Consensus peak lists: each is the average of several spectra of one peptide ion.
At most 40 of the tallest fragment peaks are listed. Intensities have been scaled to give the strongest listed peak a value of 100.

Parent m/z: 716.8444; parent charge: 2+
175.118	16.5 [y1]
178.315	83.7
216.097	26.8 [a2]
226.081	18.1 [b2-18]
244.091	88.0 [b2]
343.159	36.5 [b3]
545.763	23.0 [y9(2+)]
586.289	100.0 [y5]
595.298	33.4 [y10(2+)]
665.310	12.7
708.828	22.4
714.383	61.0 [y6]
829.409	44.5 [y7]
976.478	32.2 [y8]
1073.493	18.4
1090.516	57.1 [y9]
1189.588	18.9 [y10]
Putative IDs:
  NEVNFDKPENAR - very high, 99%
Chemical formula: C60H93N19O22 | Calculated monoisotopic mass: 1431.6743 Da | Intensity explained: 80% | From protein: Transcription termination factor Rho (rho, P0AG30) | Species: Escherichia coli | Residues the ladder does not order: N1-E2, P8-A11

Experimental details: Derived from Escherichia coli. Fragment ions were generated by HCD.